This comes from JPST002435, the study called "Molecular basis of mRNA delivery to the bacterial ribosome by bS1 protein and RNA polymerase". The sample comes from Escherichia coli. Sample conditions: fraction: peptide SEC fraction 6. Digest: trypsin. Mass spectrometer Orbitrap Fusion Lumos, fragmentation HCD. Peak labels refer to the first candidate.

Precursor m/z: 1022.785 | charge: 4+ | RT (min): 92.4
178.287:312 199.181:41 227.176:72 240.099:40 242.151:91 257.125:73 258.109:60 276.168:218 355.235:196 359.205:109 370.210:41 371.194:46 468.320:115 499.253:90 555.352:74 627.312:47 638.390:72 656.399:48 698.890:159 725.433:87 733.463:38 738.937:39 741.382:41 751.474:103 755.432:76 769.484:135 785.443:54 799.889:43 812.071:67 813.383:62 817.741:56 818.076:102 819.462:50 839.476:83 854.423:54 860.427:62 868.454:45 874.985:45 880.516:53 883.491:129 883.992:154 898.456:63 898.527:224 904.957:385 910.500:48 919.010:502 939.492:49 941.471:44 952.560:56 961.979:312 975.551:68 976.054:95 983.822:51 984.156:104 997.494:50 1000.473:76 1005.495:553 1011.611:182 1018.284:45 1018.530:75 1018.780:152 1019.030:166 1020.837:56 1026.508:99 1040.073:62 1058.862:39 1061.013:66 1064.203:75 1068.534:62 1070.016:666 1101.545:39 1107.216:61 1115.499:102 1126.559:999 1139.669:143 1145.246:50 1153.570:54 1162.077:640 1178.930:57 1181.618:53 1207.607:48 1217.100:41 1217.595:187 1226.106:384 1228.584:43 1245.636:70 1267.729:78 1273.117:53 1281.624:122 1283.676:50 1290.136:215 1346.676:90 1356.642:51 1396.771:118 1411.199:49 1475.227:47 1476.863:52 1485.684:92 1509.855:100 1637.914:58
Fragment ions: 199.18 (a2), 227.18 (b2), 240.10 (int. QE-H2O), 242.15 (int. LQ), 257.13 (int. QQ), 258.11 (int. QE), 276.17 (y2), 355.24 (b3), 370.21 (int. LQQ), 371.19 (int. ELQ), 468.32 (b4), 499.25 (int. ELQQ), 555.35 (b5), 638.39 (b6-H2O), 656.40 (b6), 751.47 (b7-H2O), 769.48 (b7), 799.89 (y13^2), 817.74 (y21^3), 818.08 (y21^3 M+1), 860.43 (y22^3), 880.52 (b8-H2O), 898.53 (b8), 904.96 (y15^2), 961.98 (y16^2), 983.82 (y25^3), 984.16 (y25^3 M+1), 1000.47 (y8), 1005.50 (y17^2), 1011.61 (b9), 1018.28 (precursor-H2O^4), 1018.53 (precursor-NH3^4), 1018.78 (precursor-NH3^4 M+1), 1019.03 (precursor-NH3^4 M+2), 1026.51 (y26^3), 1061.01 (y18-H2O^2), 1064.20 (y27^3), 1070.02 (y18^2), 1107.22 (y28^3), 1115.50 (y9), 1126.56 (y19^2), 1139.67 (b10), 1153.57 (y20-NH3^2), 1162.08 (y20^2), 1207.61 (y31^3), 1217.10 (y21-H2O^2), 1217.60 (y21-NH3^2), 1226.11 (y21^2), 1228.58 (y10), 1267.73 (b11), 1281.62 (y22-NH3^2), 1290.14 (y22^2), 1346.68 (y23^2), 1356.64 (y11), 1396.77 (b12), 1411.20 (y24^2), 1475.23 (y25^2), 1485.68 (y12), 1509.86 (b13), 1637.91 (b14)
Peptide: LLQLSTLELQQELQQALESNPLLEQIDTHEEIDTR 0.99
Chemical formula: C176H291N47O64
Backbone bonds with an ion: 26 of 34
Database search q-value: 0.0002
Species: Escherichia coli
Neutral mass: 4087.111 Da
Order not shown by the fragments: P21-L22, T28-D33, T34-R35